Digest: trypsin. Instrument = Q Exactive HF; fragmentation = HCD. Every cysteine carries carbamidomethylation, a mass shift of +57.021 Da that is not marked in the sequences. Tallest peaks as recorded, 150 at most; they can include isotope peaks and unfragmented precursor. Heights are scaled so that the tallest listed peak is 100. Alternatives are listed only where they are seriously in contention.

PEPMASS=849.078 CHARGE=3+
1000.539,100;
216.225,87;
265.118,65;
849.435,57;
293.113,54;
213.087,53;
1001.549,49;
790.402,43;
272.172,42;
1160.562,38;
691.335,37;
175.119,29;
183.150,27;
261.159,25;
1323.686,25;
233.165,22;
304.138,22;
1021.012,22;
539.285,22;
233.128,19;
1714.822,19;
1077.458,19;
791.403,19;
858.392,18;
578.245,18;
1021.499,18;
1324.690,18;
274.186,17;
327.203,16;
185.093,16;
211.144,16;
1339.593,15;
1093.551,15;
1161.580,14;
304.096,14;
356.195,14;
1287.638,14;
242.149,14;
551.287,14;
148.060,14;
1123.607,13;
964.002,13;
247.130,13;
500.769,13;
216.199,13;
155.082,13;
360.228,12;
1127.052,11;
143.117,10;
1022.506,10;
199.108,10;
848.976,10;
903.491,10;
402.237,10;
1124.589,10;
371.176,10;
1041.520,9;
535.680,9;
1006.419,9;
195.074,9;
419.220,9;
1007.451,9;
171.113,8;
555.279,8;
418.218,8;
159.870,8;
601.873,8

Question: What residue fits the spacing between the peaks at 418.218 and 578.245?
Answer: The gap amounts to 160.027; the matching residue is cysteine (C) with carbamidomethylation at residue mass 160.031.

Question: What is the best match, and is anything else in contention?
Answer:
#1 YEPDPTKPDTLQCPIVLCGWR, 99%

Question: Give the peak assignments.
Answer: 175.119 is y1; 418.218 is y3; 578.245 is y4; 691.335 is y5; 790.402 is y6; 903.491 is y7; 1000.539 is y8; 500.769 is y8++; 1160.562 is y9; 1714.822 is y14; 1021.012 is y17++; 1127.052 is y19++; 293.113 is b2; 265.118 is a2; 327.203 is internal PTK; 371.176 is internal CPI; 555.279 is internal PDTLQ; 791.403 is y6 iso1; 1001.549 is y8 iso1
Likely also present: FLVYVANFDENDPR, charge 2, m/z 849.91; its peaks: 261.159 is b2; 272.172 is y2; 360.228 is b3; 1006.419 is y8; 1077.458 is y9; 1339.593 is y11